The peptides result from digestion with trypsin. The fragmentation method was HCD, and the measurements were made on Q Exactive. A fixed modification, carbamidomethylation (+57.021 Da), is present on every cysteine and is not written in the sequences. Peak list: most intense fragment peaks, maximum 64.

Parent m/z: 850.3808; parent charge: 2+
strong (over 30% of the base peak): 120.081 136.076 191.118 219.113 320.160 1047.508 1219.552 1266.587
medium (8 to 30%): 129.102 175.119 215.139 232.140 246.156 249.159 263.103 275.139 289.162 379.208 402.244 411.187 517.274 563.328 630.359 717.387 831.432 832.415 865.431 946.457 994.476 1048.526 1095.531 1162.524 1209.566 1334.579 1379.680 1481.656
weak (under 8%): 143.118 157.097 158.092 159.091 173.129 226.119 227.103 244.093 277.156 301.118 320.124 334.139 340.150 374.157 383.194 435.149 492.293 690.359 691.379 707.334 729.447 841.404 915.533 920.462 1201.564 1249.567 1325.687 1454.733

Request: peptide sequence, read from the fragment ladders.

In neutral form, the 2+ precursor at m/z 850.3808 has a mass of 1698.747 Da.

Take water plus a proton (19.018) as the start and read the y series from the C-terminus:
y1 175.119: +156.101 = R
y2 289.162: +114.043 = N
y3 402.244: +113.082 = L/I
y4 517.274: +115.030 = D
y5 630.359: +113.085 = L/I
y6 717.387: +87.028 = S
y7 831.432: +114.045 = N
y8 946.457: +115.025 = D
y9 1047.508: +101.051 = T
y10 1162.524: +115.016 = D
y11 1219.552: +57.028 = G
y12 1334.579: +115.027 = D
y13 1481.656: +147.077 = F
From the final y ion to the full peptide (MH+): 218.10 = a gap (could be A + F, in either order)

Partial sequence: (218.10 Da)FDGDTDNSLDLNR. I and L are not distinguished.

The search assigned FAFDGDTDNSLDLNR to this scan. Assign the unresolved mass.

- FA: calculated 218.106, observed 218.10
The whole peptide comes to 1698.749 Da, against 1698.747 measured.

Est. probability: 99%
Fragment matches: 120.081 imm F; 219.113 b2; 191.118 a2; 1219.552 y11; 1047.508 y9; 175.119 y1; 517.274 y4; 402.244 y3; 1334.579 y12; 831.432 y7; 946.457 y8; 717.387 y6; 289.162 y2; 263.103 int FD; 1162.524 y10; 630.359 y5; 1481.656 y13; 334.139 int AFD; 320.124 int FDG; 435.149 int FDGD; 158.092 y1-NH3